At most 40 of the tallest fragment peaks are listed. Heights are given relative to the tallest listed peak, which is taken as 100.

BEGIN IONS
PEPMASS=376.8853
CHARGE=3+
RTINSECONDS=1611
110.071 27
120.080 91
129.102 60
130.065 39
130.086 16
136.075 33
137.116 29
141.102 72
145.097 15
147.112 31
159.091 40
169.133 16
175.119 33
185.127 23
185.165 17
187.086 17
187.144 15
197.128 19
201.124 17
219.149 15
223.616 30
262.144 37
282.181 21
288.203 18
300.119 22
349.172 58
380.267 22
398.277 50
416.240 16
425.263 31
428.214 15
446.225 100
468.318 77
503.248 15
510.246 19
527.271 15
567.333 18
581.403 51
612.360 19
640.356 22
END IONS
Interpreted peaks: 147.112 is y1 | 262.144 is y2 | 349.172 is y3 | 446.225 is y4 | 223.616 is y4++ | 398.277 is b3 | 129.102 is y1-H2O | 130.086 is y1-NH3 | 428.214 is y4-H2O | 282.181 is b2-NH3 | 141.102 is b2-H2O++ | 380.267 is b3-H2O | 567.333 is b4-NH3 | 300.119 is int. PSD | 159.091 is immonium W
Leading candidate: (+57.02)-KLVWVPSDK (65%) or K(+57.02)LVWVPSDK (5%)
Positional isomers that this scan does not fully resolve.

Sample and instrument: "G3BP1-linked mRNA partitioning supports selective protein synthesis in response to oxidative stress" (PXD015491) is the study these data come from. Material from Homo sapiens was analysed. The study asks how the stress granule nucleator G3BP1 partitions mRNAs and proteins under arsenite-induced oxidative stress in prostate cancer PC-3 cells. For proteomics, APEX proximity labelling compared heavy SILAC cells expressing APEX-G3BP1 with light SILAC cells expressing empty APEX vector, with or without arsenite. Biotinylated proteins were pulled down with streptavidin and the light and heavy samples were mixed per run. Conditions of this sample: strain: PC-3; material: cells; extract: streptavidin pull-down of APEX-biotinylated proteins; silac mix: light empty-vector APEX control and heavy APEX-G3BP1. Protein cleavage by trypsin. For these measurements the instrument was Orbitrap Fusion Lumos and fragmentation was done by HCD.